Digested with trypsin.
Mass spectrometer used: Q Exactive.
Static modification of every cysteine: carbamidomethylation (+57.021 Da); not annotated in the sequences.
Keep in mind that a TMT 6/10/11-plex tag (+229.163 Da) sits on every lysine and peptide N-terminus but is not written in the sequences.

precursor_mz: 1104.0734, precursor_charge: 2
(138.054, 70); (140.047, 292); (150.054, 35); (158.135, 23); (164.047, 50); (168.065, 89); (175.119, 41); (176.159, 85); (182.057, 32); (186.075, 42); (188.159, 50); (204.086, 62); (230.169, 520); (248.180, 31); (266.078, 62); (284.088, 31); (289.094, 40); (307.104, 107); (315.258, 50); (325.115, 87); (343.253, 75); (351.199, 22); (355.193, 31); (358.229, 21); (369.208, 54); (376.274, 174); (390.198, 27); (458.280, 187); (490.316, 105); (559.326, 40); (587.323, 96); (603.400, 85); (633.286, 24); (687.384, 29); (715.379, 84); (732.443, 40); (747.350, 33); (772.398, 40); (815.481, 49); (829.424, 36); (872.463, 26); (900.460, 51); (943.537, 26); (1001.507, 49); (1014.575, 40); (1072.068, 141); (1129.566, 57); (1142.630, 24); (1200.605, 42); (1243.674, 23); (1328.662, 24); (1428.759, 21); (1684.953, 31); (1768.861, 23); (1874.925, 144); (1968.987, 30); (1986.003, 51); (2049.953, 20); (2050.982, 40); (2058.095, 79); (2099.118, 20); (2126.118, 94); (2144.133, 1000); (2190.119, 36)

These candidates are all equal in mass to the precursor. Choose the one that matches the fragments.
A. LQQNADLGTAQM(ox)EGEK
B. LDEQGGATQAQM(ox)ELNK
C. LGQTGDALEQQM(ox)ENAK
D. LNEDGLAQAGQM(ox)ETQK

B fits best.

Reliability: 99%
Labelled peaks: {"tag ion": 230.17, "b2": 458.28, "y1": 376.27, "precursor-CH4SO 2+": 1072.07, "y2": 490.32, "b3": 587.32, "y3": 603.40, "b4": 715.38, "b1": 343.25, "b9": 1129.57, "b7": 900.46, "a1": 315.26, "y5-CH4SO": 815.48, "b8": 1001.51, "b10": 1200.61, "y7-CH4SO": 1014.58, "y4": 732.44, "b5": 772.40, "a3": 559.33, "b6": 829.42, "a4": 687.38, "y6-CH4SO": 943.54, "a7": 872.46, "b11": 1328.66, "y8-CH4SO": 1142.63, "y9-CH4SO": 1243.67, "y12-CH4SO": 1428.76}